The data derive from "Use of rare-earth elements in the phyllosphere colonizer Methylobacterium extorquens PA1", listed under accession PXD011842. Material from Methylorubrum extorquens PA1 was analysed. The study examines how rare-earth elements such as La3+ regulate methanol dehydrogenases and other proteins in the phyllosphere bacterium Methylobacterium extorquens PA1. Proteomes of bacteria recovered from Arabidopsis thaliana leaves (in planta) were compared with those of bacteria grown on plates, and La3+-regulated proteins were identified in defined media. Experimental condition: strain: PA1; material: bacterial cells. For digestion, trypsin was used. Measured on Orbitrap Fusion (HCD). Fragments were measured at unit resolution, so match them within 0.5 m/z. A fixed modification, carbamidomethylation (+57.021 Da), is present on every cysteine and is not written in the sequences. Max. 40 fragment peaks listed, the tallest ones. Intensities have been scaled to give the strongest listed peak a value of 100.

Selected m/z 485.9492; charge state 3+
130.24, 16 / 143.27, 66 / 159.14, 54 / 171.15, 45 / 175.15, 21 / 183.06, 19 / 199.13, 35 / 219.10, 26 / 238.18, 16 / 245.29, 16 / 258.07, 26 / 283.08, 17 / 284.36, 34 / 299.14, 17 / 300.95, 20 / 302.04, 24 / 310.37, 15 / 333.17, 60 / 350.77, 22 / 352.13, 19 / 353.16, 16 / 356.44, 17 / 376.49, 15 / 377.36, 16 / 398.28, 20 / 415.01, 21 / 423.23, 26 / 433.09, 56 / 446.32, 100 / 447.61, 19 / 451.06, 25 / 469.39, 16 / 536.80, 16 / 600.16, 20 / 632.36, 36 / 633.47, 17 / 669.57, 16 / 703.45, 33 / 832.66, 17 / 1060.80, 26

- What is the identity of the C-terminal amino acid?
  It is arginine (R).

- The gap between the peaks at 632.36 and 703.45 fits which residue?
  The peaks are 71.09 apart, matching alanine (A) with residue mass 71.04.

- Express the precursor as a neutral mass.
  (m/z − 1.00728) × 3 = 1454.826 Da.

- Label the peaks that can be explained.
  a_2 143.27
imm W 159.14
b_2 171.15
y_1 175.15
b_4^2 199.13
b_3 284.36
y_3 333.17
b_8^2 377.36
y_4 446.32
y_5 632.36
y_5 M+1 633.47
y_6 703.45

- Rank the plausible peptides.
  AVLIGGIEAWLASR (99%)

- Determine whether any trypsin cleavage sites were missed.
  None present.

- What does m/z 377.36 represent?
  What appears at m/z 377.36 is b_8^2, namely the first 8 residues (AVLIGGIE), charge 2+.

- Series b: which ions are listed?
  b2, b3, b4 and b8.

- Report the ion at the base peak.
  m/z 446.32, ion y_4, the last 4 residues (LASR), charge 1+.